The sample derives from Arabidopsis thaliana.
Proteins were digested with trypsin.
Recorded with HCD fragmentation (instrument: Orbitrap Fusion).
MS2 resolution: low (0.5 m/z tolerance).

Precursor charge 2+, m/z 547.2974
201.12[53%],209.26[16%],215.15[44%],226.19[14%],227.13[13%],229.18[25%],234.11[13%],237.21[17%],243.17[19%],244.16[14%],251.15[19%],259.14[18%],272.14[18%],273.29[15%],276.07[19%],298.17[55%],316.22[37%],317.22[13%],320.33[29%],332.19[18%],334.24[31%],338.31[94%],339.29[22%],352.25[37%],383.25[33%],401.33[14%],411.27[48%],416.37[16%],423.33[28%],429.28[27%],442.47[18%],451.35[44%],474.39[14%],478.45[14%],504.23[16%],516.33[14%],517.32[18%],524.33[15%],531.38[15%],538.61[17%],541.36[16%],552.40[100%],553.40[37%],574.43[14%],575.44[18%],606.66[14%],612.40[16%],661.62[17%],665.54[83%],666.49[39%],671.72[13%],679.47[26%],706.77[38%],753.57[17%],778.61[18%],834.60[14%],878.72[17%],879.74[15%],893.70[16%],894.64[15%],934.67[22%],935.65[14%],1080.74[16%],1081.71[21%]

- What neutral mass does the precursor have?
  Taking the proton mass 1.00728 off the m/z and then multiplying by 2 gives 1092.580 Da.

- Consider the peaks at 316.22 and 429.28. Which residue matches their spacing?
  The gap comes to 113.06. The residue that fits is leucine or isoleucine (L/I), residue mass 113.08.

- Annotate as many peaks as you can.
  y2+ +PV (215.15), y3+ +H (352.25), y5+ +SL (552.40), y6+ +I (665.54), y7+ +L (778.61), y8+ +D (893.70), b2+ +EA (201.12), b3+ +D (316.22), b4+ +L (429.28), y3-H2O+ (334.24), b3-H2O+ (298.17), b4-H2O+ (411.27), b5-H2O+ (524.33), a4+ (401.33), parent-H2O++ (538.61), y5+ M+1 (553.40), y6+ M+1 (666.49)

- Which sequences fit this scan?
  EADLISLHPV
Confidence: 99%